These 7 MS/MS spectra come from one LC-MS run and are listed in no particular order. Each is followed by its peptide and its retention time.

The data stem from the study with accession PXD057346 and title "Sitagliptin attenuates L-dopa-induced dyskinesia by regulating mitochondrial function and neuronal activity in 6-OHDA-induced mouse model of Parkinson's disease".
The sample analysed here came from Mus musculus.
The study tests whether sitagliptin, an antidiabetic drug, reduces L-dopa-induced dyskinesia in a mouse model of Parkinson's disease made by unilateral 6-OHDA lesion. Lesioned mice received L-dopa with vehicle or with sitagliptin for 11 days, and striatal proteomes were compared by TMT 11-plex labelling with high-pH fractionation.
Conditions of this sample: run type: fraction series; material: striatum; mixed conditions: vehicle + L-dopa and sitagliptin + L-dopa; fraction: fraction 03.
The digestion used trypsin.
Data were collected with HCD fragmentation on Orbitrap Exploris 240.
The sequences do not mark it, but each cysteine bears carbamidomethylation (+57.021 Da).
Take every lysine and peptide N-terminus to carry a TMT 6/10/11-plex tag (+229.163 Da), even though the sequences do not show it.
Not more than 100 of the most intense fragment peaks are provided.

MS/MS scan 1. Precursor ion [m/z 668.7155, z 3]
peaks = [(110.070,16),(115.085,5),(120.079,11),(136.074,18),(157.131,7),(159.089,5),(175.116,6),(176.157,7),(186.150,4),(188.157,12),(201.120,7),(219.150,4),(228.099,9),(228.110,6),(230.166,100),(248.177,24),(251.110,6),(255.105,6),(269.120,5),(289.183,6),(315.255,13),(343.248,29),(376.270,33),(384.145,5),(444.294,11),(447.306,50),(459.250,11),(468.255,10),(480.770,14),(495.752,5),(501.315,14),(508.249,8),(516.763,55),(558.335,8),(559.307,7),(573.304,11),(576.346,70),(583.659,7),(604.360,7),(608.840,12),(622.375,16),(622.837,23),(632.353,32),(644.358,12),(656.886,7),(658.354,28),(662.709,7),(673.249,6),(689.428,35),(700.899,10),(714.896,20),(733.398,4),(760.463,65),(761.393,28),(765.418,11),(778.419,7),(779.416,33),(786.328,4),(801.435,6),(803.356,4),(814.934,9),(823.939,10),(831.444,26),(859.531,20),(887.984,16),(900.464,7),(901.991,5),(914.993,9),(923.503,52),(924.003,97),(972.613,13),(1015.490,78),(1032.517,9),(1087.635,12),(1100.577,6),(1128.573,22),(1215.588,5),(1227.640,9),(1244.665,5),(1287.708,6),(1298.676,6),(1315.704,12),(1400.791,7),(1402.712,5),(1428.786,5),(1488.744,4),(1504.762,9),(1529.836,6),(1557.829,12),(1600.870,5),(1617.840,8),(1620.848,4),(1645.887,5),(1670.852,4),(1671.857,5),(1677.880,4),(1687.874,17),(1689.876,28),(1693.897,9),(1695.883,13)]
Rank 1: LTGMERDLVAIEAK
P(correct): 0.99
Annotation: tag ion = 230.17; a1 = 315.26; b1 = 343.25; y1 = 376.27; b2 = 444.29; y2 = 447.31; b6^2 = 459.25; b3 = 501.32; b7-NH3^2 = 508.25; b7^2 = 516.76; y3-H2O = 558.34; b8^2 = 573.30; y3 = 576.35; a4 = 604.36; y9^2 = 622.38; b9^2 = 622.84; b4 = 632.35; b10^2 = 658.35; precursor-H2O^3 = 662.71; y4 = 689.43; b11^2 = 714.90; a5 = 733.40; y5 = 760.46; b5 = 761.39; b12^2 = 779.42; b13^2 = 814.93; y13^2 = 831.44; y6 = 859.53; b6-NH3 = 900.46; y7 = 972.61; b7-NH3 = 1015.49; b7 = 1032.52; y8 = 1087.64; b8-NH3 = 1128.57; b9-NH3 = 1227.64; b9 = 1244.67; a10 = 1287.71; b10-NH3 = 1298.68; b10 = 1315.70; a11 = 1400.79; b11 = 1428.79; a12 = 1529.84; b12 = 1557.83
Elution time: 76.2 minutes

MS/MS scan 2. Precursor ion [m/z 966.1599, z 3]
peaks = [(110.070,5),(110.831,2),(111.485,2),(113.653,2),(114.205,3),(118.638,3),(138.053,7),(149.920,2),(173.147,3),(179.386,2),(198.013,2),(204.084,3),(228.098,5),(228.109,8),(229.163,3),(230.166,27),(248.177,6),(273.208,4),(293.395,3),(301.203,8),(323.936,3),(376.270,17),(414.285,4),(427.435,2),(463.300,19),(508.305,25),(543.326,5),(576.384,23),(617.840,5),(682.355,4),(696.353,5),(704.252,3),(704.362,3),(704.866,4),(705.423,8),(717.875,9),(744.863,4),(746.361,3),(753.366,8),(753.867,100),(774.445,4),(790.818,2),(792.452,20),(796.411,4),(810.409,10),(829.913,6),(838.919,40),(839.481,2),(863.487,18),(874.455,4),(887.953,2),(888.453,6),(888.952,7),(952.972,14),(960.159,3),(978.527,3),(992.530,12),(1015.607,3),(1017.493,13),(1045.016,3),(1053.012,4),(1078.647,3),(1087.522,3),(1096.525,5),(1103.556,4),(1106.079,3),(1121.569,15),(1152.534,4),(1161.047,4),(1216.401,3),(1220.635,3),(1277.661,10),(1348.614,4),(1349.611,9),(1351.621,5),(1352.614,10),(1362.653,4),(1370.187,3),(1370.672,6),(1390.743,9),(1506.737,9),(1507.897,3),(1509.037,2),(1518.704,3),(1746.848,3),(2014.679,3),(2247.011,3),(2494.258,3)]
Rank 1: AIEKDSCEDIGVEEASELSK
P(correct): 0.99
Annotation: tag ion = 230.17; a1 = 273.21; b1 = 301.20; y1 = 376.27; b2 = 414.29; y2 = 463.30; b5^2 = 508.31; b3 = 543.33; y3 = 576.38; b8^2 = 696.35; y4 = 705.42; b9-H2O^2 = 744.86; b9^2 = 753.87; y5-H2O = 774.45; y5 = 792.45; b10^2 = 810.41; b11-H2O^2 = 829.91; b11^2 = 838.92; y6 = 863.49; b12^2 = 888.45; b12^2 13C = 888.95; b13^2 = 952.97; precursor-H2O^3 = 960.16; y7 = 992.53; b5 = 1015.61; b14^2 = 1017.49; b15^2 = 1053.01; b16-H2O^2 = 1087.52; b16^2 = 1096.53; y8-H2O = 1103.56; y8 = 1121.57; b17-NH3^2 = 1152.53; b17^2 = 1161.05; y9 = 1220.64; y10 = 1277.66; y11 = 1390.74; b9 = 1506.74
Elution time: 65.7 minutes

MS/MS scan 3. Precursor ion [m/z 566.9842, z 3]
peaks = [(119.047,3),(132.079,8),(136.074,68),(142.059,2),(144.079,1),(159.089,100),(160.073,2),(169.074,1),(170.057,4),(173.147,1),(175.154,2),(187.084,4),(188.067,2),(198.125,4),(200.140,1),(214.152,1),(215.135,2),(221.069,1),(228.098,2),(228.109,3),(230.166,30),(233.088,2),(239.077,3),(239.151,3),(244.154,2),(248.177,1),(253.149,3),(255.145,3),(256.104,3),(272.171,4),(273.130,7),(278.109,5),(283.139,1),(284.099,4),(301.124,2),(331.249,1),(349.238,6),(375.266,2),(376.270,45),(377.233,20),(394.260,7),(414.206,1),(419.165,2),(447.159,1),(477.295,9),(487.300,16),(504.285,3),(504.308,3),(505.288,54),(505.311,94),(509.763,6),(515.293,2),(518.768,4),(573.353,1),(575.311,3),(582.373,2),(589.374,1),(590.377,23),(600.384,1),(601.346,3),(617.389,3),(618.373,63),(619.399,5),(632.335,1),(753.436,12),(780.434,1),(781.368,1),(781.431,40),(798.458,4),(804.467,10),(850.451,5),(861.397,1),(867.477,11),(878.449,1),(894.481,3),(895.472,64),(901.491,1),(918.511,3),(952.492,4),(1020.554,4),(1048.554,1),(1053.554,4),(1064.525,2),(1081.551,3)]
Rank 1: FQLYNWLEK
P(correct): 0.99
Annotation: imm Y = 136.07; imm W = 159.09; tag ion = 230.17; y2-H2O^2 = 244.15; internal NW-CO = 273.13; internal YN = 278.11; internal NW = 301.12; a1 = 349.24; y1 = 376.27; b1 = 377.23; internal NWL = 414.21; a2 = 477.30; y2-H2O = 487.30; b2 = 505.29; y2 = 505.31; a3 = 590.38; y3-H2O = 600.38; b3-NH3 = 601.35; b3 = 618.37; a4 = 753.44; b4 = 781.43; y4 = 804.47; a5 = 867.48; b5-NH3 = 878.45; b5 = 895.47; y5-NH3 = 901.49; y5 = 918.51; a6 = 1053.55; b6-NH3 = 1064.53; b6 = 1081.55
Elution time: 100.4 minutes

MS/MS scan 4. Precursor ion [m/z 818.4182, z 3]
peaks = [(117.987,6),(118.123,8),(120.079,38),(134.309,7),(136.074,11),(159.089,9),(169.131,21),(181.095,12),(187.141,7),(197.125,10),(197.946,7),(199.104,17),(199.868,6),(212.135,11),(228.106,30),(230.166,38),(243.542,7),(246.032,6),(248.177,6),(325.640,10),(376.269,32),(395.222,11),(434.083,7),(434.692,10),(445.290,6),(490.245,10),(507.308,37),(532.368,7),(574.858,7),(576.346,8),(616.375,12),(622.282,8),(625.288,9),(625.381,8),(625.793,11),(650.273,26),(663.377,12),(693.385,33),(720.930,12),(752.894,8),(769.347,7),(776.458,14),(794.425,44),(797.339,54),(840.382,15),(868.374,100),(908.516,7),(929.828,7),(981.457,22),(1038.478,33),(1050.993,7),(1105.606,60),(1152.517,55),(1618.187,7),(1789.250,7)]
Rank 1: MECFALGNPVPTITWMK
P(correct): 0.99
Annotation: imm F = 120.08; imm W = 159.09; internal PV-CO = 169.13; internal PT-H2O = 181.10; internal PV = 197.13; internal PT = 199.10; tag ion = 230.17; y1 = 376.27; internal PVPT = 395.22; b2 = 490.25; y2 = 507.31; a3 = 622.28; b3 = 650.27; y3 = 693.39; a4 = 769.35; y4 = 794.43; b4 = 797.34; a5 = 840.38; b5 = 868.37; b6 = 981.46; b7 = 1038.48; y7 = 1105.61; b8 = 1152.52
Elution time: 111.6 minutes

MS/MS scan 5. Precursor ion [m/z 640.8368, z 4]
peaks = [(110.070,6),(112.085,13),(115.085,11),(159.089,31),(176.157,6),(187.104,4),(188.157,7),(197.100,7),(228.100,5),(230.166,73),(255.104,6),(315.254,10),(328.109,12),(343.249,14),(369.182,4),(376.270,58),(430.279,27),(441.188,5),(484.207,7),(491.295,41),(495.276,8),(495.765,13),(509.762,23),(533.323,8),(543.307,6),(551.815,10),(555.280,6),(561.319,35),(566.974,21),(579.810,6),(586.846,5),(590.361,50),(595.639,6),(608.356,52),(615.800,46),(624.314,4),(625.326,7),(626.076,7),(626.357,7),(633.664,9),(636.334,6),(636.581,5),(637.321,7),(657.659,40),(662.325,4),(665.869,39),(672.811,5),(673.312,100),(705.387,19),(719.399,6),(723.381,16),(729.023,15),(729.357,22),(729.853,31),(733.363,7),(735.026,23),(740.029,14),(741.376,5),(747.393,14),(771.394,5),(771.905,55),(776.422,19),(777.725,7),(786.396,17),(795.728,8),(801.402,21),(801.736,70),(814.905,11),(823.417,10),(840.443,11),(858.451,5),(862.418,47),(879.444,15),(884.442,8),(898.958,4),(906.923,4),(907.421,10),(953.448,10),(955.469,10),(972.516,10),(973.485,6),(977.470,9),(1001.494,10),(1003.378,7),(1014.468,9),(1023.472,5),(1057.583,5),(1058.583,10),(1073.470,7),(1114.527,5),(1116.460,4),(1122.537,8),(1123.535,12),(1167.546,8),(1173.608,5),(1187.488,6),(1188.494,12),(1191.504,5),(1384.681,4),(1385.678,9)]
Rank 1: LSMWDRPDDLIGRADVDK
P(correct): 0.99
Annotation: imm R-NH3 = 112.09; imm W = 159.09; tag ion = 230.17; a1 = 315.25; internal PDD = 328.11; b1 = 343.25; internal DRP = 369.18; y1 = 376.27; b2 = 430.28; internal PDDL = 441.19; internal DRPD = 484.21; y2 = 491.30; y7^2 = 495.28; b6^2 = 509.76; a3 = 533.32; b3-H2O = 543.31; y8^2 = 551.82; b3 = 561.32; y13^3 = 566.97; y3 = 590.36; b13^3 = 595.64; y9^2 = 608.36; b8^2 = 615.80; precursor-H2O^4 = 636.33; precursor-NH3^4 = 636.58; b15^3 = 657.66; y10^2 = 665.87; b9^2 = 673.31; y4 = 705.39; a4 = 719.40; y11^2 = 723.38; b17^3 = 729.02; b17^3 13C = 729.36; b10^2 = 729.85; y17^3 = 740.03; b4 = 747.39; y12^2 = 771.91; y5 = 776.42; b11^2 = 786.40; b12^2 = 814.91; b5 = 862.42; b13-NH3^2 = 884.44; y14-NH3^2 = 898.96; y7-NH3 = 972.52; b15-NH3^2 = 977.47; b6-NH3 = 1001.49
Elution time: 76.1 minutes

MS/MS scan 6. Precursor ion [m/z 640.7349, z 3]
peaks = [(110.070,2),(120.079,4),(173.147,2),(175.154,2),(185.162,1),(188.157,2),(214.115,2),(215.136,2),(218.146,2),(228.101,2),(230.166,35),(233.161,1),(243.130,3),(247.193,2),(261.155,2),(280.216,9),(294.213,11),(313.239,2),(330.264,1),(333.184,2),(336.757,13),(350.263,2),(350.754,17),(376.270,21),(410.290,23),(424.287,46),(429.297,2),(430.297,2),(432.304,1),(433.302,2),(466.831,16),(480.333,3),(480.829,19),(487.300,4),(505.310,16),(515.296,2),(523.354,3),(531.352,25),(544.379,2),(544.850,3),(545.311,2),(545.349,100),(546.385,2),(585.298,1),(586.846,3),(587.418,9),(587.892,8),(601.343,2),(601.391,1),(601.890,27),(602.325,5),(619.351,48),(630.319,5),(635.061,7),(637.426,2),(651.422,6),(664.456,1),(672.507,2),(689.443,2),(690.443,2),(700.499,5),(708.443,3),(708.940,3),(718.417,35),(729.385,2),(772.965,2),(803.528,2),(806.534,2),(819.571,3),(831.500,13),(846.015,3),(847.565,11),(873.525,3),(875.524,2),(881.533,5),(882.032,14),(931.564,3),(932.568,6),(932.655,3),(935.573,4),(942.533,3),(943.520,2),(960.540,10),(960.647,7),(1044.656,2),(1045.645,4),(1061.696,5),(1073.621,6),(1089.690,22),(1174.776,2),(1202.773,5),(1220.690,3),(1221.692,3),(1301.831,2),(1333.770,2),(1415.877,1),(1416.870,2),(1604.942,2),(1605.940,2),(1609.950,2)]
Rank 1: KLFLEIVNEK
P(correct): 0.99
Annotation: imm F = 120.08; internal VN = 214.12; internal LE-CO = 215.14; tag ion = 230.17; internal LF-CO = 233.16; internal LE = 243.13; internal LF = 261.16; b1^2 = 294.21; b2^2 = 350.75; y1 = 376.27; b3^2 = 424.29; b4^2 = 480.83; y2-H2O = 487.30; y2 = 505.31; b5^2 = 545.35; b1 = 587.42; y3-H2O = 601.34; b6^2 = 601.89; y3-NH3 = 602.33; y3 = 619.35; precursor-NH3^3 = 635.06; b7^2 = 651.42; a2 = 672.51; b2 = 700.50; b8^2 = 708.44; b8^2 13C = 708.94; y4 = 718.42; b9^2 = 772.97; a3 = 819.57; y5 = 831.50; b3 = 847.57; a4 = 932.66; y6-H2O = 942.53; y6-NH3 = 943.52; y6 = 960.54; b4 = 960.65; a5 = 1061.70; y7 = 1073.62; b5 = 1089.69; a6 = 1174.78; b6 = 1202.77; y8 = 1220.69; y8 13C = 1221.69; b7 = 1301.83; y9 = 1333.77; b8 = 1415.88; b8 13C = 1416.87
Elution time: 80.2 minutes

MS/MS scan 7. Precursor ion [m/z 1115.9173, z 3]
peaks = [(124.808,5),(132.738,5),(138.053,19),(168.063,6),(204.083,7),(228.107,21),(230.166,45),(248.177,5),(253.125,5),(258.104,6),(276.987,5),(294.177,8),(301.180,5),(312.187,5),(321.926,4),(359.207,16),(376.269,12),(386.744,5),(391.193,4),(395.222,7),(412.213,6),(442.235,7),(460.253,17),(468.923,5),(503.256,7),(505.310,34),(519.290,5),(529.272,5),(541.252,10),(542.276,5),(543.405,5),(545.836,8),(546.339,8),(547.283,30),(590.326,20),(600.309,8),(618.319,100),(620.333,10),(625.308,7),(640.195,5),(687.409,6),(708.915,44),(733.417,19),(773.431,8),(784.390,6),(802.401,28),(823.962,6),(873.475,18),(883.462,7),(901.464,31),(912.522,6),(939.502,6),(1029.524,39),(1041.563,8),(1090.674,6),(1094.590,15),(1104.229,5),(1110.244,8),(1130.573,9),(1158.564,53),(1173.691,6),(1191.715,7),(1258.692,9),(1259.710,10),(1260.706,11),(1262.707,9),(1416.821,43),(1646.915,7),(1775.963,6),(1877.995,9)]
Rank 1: ETSAPSVQEPTLTETEPQTKLDEK
P(correct): 0.99
Annotation: tag ion = 230.17; internal QE = 258.10; internal PTL-H2O = 294.18; internal PTL = 312.19; b1 = 359.21; y1 = 376.27; internal PSVQ = 412.21; b2 = 460.25; y2 = 505.31; a3 = 519.29; b3-H2O = 529.27; internal PSVQE = 541.25; internal PTLTE = 542.28; y5^2 = 545.84; y5^2 13C = 546.34; b3 = 547.28; a4 = 590.33; b4-H2O = 600.31; b4 = 618.32; y3 = 620.33; internal TKLD = 687.41; y8^2 = 708.92; y4 = 733.42; y9^2 = 773.43; b6-H2O = 784.39; b6 = 802.40; y10^2 = 823.96; a7 = 873.48; b7-H2O = 883.46; b7 = 901.46; internal PQTKLD = 912.52; b8 = 1029.52; y5 = 1090.67; y15^2 = 1094.59; precursor-NH3^3 = 1110.24; a9 = 1130.57; b9 = 1158.56; y6 = 1191.72; y8 = 1416.82; y10 = 1646.92; y11 = 1775.96
Elution time: 62.8 minutes